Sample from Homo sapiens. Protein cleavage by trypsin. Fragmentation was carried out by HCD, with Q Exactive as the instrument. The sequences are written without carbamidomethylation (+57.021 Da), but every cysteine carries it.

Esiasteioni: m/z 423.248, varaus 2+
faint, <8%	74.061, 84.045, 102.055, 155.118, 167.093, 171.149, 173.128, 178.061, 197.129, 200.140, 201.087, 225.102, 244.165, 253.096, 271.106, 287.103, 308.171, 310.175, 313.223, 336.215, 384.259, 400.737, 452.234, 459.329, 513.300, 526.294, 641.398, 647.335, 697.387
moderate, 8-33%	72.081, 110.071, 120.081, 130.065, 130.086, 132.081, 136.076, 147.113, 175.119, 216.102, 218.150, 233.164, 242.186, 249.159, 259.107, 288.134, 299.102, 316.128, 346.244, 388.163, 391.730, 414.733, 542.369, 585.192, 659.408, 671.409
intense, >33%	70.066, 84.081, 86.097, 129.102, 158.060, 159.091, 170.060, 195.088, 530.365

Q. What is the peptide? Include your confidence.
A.
- WEALKAK, 0.99

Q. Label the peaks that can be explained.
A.
147.113,y1
218.150,y2
346.244,y3
459.329,y4
530.365,y5
659.408,y6
316.128,b2
129.102,y1-H2O
130.086,y1-NH3
200.140,y2-H2O
641.398,y6-H2O
288.134,a2
414.733,precursor-NH3 2+
313.223,int. ALK
384.259,int. ALKA
84.045,Imm-E-H2O
84.081,Imm-K-NH3
86.097,Imm-L/I
102.055,Imm-E
159.091,Imm-W

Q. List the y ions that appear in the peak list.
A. y1, y2, y3, y4, y5 and y6.

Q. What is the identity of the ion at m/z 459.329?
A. The ion y4 accounts for m/z 459.329: the last 4 residues (LKAK), charge 1+.